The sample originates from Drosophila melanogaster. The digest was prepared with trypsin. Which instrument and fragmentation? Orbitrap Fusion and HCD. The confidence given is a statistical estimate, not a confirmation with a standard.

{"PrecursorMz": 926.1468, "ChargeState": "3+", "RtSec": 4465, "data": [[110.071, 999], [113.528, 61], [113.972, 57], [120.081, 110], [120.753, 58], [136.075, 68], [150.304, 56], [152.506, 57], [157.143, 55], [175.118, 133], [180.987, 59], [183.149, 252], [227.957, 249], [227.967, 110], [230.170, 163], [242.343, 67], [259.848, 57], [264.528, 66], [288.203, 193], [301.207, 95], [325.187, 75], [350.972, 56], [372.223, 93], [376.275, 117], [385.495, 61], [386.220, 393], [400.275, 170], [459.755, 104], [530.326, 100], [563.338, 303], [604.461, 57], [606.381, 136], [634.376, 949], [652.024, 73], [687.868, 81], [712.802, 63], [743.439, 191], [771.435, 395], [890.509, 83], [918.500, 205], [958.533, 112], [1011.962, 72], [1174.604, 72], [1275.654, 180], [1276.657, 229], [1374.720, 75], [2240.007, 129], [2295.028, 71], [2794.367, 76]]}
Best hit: (tmt)-AVYAHFPINC(cam)VTSENNTVIEIR
Chance of being right: 98%
Elemental formula: C120[13C]4H195N32[15N]O37S | Calculated mass: 2775.4217 Da | Error: -1.1 ppm | Explained intensity: 73% | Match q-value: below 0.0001 | Source protein: Large ribosomal subunit protein uL6 (RpL9, P50882) | Organism: Drosophila melanogaster | Neutral mass: 2775.419 Da | Residues the ladder does not order: P7-C10, S13-E14, N15-V18, I19-E20
Peak annotations:
imm(H)	110.07
b4	634.38
b5	771.44
b5²⁺	386.22
b3	563.34
y11+i	1276.66
b6	918.50
y2	288.20
a5	743.44
y11	1275.65
b2	400.28
whole tag	230.17
a4	606.38
y1	175.12
y8	958.53
imm(F)	120.08
b6²⁺	459.76
y4	530.33
b1	301.21
a6	890.51
y12²⁺	687.87
y12	1374.72
PIN internal	325.19
y10	1174.60
imm(Y)	136.08